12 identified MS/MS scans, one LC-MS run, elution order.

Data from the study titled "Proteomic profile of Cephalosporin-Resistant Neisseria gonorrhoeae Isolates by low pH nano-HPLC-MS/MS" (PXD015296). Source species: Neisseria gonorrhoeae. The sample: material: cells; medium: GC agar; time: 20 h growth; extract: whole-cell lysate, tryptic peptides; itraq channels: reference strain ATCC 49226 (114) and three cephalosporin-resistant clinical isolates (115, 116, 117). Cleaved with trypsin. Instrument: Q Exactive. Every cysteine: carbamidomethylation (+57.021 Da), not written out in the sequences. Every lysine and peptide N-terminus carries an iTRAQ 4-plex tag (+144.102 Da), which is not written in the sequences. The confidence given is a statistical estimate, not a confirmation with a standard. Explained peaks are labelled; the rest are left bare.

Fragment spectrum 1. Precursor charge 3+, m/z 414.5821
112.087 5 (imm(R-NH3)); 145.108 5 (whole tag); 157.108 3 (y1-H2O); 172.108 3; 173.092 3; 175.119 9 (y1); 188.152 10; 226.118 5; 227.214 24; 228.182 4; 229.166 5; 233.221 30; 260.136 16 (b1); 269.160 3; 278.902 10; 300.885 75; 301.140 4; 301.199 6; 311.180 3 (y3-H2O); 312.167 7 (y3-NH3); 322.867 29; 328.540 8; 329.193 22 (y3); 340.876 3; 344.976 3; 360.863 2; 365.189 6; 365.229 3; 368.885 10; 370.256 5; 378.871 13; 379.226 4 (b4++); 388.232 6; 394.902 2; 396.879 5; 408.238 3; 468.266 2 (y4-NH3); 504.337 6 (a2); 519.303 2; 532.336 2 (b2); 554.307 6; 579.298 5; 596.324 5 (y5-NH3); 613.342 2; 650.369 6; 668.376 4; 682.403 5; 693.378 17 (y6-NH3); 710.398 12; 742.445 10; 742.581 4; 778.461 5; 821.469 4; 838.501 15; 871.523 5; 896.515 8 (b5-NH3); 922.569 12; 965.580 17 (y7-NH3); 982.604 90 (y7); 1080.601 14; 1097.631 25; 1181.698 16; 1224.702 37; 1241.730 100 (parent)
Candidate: DKPQRPGR [0.99]

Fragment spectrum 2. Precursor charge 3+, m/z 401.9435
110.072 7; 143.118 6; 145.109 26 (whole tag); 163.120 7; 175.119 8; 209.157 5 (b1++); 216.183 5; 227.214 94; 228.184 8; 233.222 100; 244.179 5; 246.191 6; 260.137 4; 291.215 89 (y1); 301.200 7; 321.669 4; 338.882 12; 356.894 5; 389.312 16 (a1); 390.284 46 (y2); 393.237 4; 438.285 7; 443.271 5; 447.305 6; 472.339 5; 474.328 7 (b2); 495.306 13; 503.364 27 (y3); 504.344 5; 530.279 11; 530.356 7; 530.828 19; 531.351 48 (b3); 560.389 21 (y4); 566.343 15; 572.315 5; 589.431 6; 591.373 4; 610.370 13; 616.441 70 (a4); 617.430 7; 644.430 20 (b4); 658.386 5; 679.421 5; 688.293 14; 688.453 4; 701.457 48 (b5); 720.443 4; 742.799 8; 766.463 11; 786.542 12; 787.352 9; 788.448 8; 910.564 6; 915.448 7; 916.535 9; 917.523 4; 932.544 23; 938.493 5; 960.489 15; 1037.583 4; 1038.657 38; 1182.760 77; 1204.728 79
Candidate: KGGLGLVK [0.99]

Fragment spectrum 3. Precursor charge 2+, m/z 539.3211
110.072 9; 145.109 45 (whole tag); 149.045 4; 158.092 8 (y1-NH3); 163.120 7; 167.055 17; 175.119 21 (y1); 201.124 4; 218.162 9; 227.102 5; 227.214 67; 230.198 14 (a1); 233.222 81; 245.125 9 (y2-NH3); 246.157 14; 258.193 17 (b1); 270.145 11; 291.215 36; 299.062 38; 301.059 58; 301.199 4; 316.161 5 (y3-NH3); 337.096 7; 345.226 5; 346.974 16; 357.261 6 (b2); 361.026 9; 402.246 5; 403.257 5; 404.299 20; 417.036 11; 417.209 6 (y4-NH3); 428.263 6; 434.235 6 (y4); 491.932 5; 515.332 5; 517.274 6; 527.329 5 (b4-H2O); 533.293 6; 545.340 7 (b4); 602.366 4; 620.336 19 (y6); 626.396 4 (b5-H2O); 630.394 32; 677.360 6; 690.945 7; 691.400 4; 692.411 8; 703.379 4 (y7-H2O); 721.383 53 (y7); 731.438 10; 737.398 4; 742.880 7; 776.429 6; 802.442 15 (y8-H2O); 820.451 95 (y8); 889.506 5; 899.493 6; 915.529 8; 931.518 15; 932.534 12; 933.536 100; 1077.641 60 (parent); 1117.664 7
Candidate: IVTSVTASR [0.99]

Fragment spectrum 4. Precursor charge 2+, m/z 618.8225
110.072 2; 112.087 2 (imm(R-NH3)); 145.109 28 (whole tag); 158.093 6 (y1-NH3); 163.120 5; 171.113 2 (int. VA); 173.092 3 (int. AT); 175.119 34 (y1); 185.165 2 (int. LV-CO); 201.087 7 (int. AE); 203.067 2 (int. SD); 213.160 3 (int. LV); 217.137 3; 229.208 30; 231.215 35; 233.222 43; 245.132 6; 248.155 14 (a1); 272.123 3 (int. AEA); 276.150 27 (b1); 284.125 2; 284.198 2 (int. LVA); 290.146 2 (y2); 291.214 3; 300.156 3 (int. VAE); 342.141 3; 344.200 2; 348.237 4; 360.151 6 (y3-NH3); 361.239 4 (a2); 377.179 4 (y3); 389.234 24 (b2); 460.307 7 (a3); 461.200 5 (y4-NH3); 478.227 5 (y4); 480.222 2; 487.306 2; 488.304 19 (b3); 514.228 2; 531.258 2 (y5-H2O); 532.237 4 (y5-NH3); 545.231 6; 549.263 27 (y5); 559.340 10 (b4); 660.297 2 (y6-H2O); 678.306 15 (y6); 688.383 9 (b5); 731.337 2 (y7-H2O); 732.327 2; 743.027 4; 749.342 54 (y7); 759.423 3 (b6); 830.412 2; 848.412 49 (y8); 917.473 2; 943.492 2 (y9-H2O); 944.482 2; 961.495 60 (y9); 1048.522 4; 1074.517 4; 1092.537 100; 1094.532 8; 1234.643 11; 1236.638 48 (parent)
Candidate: MLVAEATSDR [0.99]

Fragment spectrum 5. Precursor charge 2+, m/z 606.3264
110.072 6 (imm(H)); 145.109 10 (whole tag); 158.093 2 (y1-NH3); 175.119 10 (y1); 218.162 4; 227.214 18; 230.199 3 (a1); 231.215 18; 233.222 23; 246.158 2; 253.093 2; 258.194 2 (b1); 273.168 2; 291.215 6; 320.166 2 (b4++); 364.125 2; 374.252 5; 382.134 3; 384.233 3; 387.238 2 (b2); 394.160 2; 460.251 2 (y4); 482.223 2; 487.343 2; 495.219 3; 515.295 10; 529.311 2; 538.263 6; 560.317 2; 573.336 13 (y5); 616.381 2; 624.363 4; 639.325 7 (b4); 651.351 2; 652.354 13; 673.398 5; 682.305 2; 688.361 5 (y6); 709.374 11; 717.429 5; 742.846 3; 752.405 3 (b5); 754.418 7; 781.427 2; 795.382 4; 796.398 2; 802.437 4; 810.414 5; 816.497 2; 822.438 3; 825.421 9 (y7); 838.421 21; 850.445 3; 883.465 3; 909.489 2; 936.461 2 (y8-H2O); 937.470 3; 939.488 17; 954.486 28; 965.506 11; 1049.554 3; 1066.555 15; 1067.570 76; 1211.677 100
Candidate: IEHDLLGDR [0.90]
Likely also present: TYEIQASVR [z=2] - 538.263 is b3, 560.317 is y5, 651.351 is b4, 673.398 is y6, 802.437 is y7, 850.445 is b6, 937.470 is b7, 965.506 is y8

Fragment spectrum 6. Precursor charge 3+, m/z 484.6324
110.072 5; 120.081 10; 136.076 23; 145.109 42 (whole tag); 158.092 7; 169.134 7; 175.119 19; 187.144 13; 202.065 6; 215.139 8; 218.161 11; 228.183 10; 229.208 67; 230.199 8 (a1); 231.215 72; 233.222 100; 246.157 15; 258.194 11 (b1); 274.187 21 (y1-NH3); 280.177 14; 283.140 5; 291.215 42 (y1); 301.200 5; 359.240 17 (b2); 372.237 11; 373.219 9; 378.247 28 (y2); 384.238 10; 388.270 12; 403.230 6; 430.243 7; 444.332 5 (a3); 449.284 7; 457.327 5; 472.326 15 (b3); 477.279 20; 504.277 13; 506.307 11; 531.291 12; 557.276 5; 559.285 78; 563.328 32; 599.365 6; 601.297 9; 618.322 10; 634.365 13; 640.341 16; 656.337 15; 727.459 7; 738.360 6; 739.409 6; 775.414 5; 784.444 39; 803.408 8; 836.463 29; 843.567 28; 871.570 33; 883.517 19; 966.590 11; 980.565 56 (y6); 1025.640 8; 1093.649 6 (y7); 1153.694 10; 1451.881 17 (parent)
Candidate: LTITKDNSK [0.95]

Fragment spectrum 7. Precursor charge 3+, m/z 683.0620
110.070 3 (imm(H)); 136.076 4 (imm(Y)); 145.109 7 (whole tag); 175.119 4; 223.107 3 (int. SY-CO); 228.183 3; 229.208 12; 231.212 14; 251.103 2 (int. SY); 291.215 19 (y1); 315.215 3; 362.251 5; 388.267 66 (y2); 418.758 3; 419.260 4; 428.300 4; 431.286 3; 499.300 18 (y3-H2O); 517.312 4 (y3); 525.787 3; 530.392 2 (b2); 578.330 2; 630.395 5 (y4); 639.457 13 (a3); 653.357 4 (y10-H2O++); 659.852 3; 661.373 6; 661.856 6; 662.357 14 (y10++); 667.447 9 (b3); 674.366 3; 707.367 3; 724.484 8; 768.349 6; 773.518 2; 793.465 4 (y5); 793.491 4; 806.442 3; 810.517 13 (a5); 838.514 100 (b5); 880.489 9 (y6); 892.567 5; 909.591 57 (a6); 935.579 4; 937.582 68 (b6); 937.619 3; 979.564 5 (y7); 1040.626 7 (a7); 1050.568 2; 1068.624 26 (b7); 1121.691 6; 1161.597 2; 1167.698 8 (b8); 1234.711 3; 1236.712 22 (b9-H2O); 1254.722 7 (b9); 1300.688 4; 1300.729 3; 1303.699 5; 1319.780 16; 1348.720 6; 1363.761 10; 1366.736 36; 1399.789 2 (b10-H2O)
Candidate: KLHGNVMVSYIEPK [0.99]

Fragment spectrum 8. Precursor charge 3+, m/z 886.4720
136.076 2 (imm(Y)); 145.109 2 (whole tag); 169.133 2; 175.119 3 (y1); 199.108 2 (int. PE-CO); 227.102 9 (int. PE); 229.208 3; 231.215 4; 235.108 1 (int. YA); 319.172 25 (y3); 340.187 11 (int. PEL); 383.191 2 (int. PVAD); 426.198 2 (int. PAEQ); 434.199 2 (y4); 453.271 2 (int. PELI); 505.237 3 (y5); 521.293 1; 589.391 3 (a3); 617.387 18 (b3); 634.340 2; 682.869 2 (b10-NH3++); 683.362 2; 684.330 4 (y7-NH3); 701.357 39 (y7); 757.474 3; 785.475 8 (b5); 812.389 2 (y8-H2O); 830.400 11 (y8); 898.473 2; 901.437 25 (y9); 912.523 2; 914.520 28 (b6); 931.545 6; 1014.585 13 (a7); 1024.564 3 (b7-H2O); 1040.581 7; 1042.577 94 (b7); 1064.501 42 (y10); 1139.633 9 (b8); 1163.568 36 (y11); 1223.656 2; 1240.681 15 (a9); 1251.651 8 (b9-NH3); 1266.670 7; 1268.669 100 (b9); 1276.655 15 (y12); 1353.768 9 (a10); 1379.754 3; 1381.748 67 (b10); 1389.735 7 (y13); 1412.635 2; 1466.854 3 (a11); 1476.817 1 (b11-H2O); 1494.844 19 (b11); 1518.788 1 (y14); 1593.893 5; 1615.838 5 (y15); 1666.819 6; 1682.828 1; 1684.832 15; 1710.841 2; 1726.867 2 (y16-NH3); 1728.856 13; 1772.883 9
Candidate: AEKPAEQPELIVYAEPVADGSR [0.99]

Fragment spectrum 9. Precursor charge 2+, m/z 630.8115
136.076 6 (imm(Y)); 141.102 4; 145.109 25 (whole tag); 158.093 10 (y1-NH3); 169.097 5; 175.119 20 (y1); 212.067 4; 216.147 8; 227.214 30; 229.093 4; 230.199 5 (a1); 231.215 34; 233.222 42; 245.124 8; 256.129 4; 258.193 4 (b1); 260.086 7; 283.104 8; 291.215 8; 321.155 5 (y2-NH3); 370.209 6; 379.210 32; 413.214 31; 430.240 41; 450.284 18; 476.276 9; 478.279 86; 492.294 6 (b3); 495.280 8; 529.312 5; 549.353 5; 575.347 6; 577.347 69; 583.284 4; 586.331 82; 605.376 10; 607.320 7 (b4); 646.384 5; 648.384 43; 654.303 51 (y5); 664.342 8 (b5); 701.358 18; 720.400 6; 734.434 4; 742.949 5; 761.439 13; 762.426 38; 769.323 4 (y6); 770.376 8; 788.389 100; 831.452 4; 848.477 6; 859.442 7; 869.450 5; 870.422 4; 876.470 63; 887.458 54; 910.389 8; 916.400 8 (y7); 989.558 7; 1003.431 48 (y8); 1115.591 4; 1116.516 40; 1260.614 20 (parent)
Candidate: ISFDGMQYR [0.90]

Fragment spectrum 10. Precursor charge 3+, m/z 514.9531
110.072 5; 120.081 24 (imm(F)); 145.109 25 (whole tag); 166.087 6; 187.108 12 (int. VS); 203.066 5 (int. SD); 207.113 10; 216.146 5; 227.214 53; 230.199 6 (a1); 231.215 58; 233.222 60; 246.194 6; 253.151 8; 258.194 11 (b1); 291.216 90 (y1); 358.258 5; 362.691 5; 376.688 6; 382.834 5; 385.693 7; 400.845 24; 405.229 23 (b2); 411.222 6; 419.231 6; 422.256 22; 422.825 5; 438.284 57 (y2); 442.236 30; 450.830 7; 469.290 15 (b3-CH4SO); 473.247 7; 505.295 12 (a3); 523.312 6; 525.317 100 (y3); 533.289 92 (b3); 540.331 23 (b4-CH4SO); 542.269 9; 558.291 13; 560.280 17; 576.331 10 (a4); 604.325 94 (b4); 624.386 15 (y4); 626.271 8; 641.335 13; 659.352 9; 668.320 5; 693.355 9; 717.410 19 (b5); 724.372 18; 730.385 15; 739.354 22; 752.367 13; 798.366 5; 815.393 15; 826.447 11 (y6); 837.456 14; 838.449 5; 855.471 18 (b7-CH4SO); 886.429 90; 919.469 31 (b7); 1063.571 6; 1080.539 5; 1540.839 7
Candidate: LM(ox)QALSDVSFK [0.99]

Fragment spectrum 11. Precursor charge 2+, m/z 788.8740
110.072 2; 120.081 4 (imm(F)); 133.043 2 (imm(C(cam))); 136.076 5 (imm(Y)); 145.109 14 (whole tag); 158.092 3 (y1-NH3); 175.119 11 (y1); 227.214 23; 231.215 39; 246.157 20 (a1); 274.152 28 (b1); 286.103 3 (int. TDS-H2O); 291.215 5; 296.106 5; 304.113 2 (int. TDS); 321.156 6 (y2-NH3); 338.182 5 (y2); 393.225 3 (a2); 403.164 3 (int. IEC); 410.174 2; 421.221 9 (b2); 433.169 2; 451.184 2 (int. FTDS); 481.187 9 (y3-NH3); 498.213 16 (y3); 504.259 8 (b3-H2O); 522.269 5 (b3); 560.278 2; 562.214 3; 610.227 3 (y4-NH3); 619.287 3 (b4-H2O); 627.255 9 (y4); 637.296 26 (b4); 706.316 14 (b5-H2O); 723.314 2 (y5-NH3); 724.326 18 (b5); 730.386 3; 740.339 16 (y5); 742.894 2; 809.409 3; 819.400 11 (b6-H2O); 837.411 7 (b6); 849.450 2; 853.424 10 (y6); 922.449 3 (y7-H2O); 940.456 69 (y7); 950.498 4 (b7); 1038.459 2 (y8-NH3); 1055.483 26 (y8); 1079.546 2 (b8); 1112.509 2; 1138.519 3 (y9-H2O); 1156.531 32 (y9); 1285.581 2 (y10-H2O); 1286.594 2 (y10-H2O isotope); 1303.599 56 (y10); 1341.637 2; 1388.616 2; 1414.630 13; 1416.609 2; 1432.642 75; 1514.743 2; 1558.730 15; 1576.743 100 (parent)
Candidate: EFTDSIIECYR [0.99]

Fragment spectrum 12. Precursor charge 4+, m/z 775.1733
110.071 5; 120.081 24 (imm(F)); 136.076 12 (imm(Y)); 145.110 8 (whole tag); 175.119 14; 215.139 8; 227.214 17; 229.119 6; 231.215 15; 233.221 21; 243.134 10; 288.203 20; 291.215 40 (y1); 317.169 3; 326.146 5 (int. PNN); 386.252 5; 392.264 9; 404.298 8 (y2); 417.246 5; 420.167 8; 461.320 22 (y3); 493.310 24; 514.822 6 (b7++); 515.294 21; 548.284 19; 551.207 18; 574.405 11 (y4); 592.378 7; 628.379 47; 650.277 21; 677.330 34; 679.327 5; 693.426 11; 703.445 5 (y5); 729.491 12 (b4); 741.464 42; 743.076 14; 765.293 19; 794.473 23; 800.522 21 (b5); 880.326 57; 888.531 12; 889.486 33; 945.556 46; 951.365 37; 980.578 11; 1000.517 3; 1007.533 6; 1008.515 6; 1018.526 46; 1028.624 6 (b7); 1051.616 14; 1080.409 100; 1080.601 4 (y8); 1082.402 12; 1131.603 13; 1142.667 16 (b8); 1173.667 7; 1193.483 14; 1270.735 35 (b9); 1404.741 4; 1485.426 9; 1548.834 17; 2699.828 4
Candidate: KVVNAIDNQPNNFGFAYDVELGIK [0.90]
Likely also present: CDMVDDAELLELVEMEIR [z=3] - 175.119 is y1, 288.203 is y2, 417.246 is y3, 420.167 is b2, 548.284 is y4, 551.207 is b3, 650.277 is b4, 677.330 is y5, 880.326 is b6, 889.486 is y7, 951.365 is b7, 1018.526 is y8, 1080.409 is b8, 1131.603 is y9